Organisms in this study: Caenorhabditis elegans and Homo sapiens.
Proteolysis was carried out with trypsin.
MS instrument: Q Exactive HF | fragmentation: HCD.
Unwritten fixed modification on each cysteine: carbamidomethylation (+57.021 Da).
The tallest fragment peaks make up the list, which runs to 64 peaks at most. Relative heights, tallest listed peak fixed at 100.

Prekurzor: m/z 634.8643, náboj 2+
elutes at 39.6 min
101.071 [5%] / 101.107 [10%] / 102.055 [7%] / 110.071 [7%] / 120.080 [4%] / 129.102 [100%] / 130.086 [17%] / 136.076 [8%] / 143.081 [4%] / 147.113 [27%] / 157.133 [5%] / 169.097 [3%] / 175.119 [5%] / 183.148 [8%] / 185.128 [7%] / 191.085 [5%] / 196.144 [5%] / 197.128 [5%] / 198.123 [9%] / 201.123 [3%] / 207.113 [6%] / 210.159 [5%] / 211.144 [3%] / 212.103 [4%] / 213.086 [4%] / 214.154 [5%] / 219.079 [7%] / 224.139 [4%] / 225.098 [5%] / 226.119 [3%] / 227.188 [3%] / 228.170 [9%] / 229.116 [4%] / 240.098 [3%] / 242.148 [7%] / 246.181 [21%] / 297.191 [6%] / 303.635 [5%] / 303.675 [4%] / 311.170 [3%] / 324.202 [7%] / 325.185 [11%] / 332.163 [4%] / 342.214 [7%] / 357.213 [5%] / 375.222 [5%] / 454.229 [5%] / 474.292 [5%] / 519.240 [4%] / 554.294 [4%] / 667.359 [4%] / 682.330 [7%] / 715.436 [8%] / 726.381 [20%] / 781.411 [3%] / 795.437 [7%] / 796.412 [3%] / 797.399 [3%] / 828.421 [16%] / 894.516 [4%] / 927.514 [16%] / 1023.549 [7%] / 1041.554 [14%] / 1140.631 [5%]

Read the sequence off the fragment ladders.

With m/z 634.8643 and charge 2+, the precursor has a neutral mass of 1267.714 Da.

y series, C-terminal residue first, counted from water plus a proton (19.018):
y1 147.113: +128.095 = K
y2 246.181: +99.068 = V
y3 375.222: +129.041 = E
y4 474.292: +99.070 = V
y6 715.436: +241.144 = a mass that would fit L/I + Q
y8 927.514: +212.078 = a mass that would fit D + P
y9 1041.554: +114.040 = N
y10 1140.631: +99.077 = V
Beyond the last y ion, up to the whole peptide (MH+): 128.09 = K

Series: b; read from: N-terminus; start: a proton (1.007):
b2 228.170: +227.163 = a mass that would fit K + V
b3 342.214: +114.044 = N
b5 554.294: +212.080 = a mass that would fit D + P
b7 795.437: +241.143 = a mass that would fit L/I + Q
b9 1023.549: +228.112 = a mass that would fit D + L/I, or E + V, or M + P
Taking water and the last b ion from MH+ leaves 227.16 = a mass that would fit K + V

What the steps support is KVN{212.080}{241.143}VEVK; they leave the rest open.

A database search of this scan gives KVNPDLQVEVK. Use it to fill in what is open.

212.080 = PD (calculated 212.080)
241.143 = LQ (calculated 241.143)
The peptide's calculated mass is 1267.714 Da.

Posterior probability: 0.99
Peaks accounted for:
immonium Q: 101.071
a1+: 101.107
immonium E: 102.055
y1-H2O+: 129.102
y1-NH3+: 130.086
y1+: 147.113
b2-H2O+: 210.159
b2-NH3+: 211.144
b2+: 228.170
y2+: 246.181
int VNP: 311.170
b3-H2O+: 324.202
b3-NH3+: 325.185
b3+: 342.214
y3-H2O+: 357.213
y3+: 375.222
int PDLQ: 454.229
y4+: 474.292
b5+: 554.294
y6+: 715.436
b7+: 795.437
y8+: 927.514
b9+: 1023.549
y9+: 1041.554
y10+: 1140.631